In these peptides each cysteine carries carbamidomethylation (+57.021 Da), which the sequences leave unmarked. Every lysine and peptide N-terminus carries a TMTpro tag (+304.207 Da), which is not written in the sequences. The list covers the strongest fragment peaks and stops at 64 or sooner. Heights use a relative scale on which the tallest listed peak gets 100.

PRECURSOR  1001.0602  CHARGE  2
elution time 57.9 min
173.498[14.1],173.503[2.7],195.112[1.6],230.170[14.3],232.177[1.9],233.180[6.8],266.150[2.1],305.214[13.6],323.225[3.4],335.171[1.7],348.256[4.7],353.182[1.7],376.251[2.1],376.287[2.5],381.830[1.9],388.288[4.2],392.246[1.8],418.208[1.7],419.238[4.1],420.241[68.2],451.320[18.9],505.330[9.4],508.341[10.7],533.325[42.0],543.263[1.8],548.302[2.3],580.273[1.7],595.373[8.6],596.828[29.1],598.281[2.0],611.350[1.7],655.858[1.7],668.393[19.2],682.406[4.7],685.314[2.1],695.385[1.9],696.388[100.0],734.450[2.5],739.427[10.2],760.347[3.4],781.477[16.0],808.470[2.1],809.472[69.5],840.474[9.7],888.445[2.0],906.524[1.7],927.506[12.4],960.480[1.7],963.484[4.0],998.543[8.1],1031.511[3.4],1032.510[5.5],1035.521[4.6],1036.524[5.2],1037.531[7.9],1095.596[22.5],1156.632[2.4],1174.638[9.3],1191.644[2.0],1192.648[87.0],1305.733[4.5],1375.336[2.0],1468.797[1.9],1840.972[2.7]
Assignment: DIYLPPASTGSSGK, probability 99%
PTMs: only the fixed ones
Formula: C77[13C]14H147N17[15N]4O28
Mass error: -0.9 ppm
Backbone bonds with an ion: 13 of 13
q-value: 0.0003
Protein: Zinc finger (CCCH type), RNA binding motif and serine/arginine rich 1 (Zrsr2-ps1, Q5RK33)
Species: Rattus norvegicus
Observed mass: 2000.106 Da
Explained peaks: 195.112 -> int. PP; 266.150 -> int. PPA; 305.214 -> tag ion; 353.182 -> int. PPAS; 392.246 -> a1+; 420.241 -> b1+; 451.320 -> y1+; 505.330 -> a2+; 508.341 -> y2+; 533.325 -> b2+; 548.302 -> y9++; 595.373 -> y3+; 596.828 -> y10++; 668.393 -> a3+; 682.406 -> y4+; 696.388 -> b3+; 739.427 -> y5+; 781.477 -> a4+; 809.472 -> b4+; 840.474 -> y6+; 906.524 -> b5+; 927.506 -> y7+; 998.543 -> y8+; 1095.596 -> y9+; 1174.638 -> y10-H2O+; 1192.648 -> y10+; 1305.733 -> y11+; 1468.797 -> y12+

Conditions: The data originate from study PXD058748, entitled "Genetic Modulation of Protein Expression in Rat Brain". The origin of the sample is Rattus norvegicus. Experimental condition: material: whole brain. The peptides result from digestion with trypsin. Recorded with HCD fragmentation (instrument: Orbitrap Fusion).